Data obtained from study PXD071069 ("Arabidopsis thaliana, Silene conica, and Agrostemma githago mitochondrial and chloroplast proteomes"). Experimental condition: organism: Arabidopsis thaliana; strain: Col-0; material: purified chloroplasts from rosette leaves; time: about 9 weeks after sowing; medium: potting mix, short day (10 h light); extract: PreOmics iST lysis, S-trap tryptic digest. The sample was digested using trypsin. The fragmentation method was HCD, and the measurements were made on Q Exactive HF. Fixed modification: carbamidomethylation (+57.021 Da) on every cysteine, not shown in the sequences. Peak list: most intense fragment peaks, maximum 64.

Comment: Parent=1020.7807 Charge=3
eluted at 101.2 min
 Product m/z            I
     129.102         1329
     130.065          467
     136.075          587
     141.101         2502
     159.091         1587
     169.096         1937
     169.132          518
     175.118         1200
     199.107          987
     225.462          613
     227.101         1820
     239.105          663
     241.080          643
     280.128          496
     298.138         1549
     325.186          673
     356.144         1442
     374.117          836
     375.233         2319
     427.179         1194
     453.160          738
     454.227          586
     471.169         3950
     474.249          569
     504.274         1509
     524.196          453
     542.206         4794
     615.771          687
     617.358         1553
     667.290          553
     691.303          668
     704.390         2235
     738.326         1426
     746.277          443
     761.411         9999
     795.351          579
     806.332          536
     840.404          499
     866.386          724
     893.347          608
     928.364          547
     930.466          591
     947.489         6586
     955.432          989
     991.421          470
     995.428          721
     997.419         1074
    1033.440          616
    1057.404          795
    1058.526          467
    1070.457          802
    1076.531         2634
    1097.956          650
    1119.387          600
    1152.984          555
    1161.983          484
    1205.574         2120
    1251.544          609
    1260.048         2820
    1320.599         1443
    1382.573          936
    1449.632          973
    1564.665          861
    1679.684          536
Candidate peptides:
- APEEDPVQEKEEDDEDEEWGSLESLR	90%
Formula: C127H190N32O56
Precursor error: +6.5 ppm
Bonds covered: 20 of 25
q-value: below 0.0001
Measured neutral mass: 3059.320 Da
Residues the ladder does not order: A1-P2, P6-V7, K10-E12, S24-L25
Identified fragments: 761.411 -> y7; 947.489 -> y8; 542.206 -> b5; 471.169 -> int(PEED); 1260.048 -> y21^2+; 1076.531 -> y9; 141.101 -> a2; 375.233 -> y3; 704.390 -> y6; 1205.574 -> y10; 169.096 -> b2; 227.101 -> int(PE); 159.091 -> imm(W); 617.358 -> y5; 298.138 -> b3; 504.274 -> y4; 1320.599 -> y11; 356.144 -> int(PEE); 738.326 -> b7; 175.118 -> y1; 427.179 -> b4; 199.107 -> int(PE-CO); 1449.632 -> y12; 1564.665 -> y13; 374.117 -> int(EED); 1057.404 -> b18^2+; 866.386 -> b8; 995.428 -> b9; 325.186 -> int(PVQ); 691.303 -> b12^2+; 1097.956 -> y18^2+; 1033.440 -> y17^2+; 1251.544 -> y21-NH3^2+; 930.466 -> y8-NH3; 454.227 -> int(PVQE); 474.249 -> y8^2+; 1152.984 -> y19-H2O^2+; 667.290 -> int(PEEDPV); 928.364 -> b16^2+; 806.332 -> b14^2+; 1679.684 -> y14; 280.128 -> b3-H2O; 1161.983 -> y19^2+; 1058.526 -> y9-H2O; 524.196 -> b5-H2O